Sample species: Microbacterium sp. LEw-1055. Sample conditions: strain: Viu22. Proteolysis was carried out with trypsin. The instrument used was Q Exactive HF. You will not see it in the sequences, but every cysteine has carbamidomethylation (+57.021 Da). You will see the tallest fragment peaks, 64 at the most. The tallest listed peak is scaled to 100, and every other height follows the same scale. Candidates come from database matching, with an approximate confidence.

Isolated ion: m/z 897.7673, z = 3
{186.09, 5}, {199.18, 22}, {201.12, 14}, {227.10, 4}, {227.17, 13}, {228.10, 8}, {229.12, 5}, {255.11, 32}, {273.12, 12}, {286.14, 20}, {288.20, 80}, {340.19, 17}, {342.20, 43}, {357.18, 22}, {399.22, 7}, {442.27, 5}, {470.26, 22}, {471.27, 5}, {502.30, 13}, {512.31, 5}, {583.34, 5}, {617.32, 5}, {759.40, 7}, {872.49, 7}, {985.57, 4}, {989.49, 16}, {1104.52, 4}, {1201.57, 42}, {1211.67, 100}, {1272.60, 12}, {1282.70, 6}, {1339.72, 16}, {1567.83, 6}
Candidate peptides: {"AGGSISGNDGTLFNKAPDGSIDDVDLR": "90%"}
Modifications: none; Formula: C112H179N33O44; Precursor error: +0.6 ppm; Matched intensity: 38%; Bond coverage: 9 of 26; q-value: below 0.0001; Residues the ladder does not order: A1-G3, I5-K15, G19-D22, V24-D25, L26-R27
Peak identities:
mz,ion
288.20,y2
1201.57,y11
255.11,b4-H2O
989.49,y9
502.30,y4
1272.60,y12
273.12,b4
186.09,b3
617.32,y5
1104.52,y10
Likely also present: LIDLGAPEIIVNNEKR (2+), giving b2 227.17, b3 342.20, b5 512.31, b6 583.34, y6 759.40, y7 872.49, y10 1211.67, y11 1282.70, y12 1339.72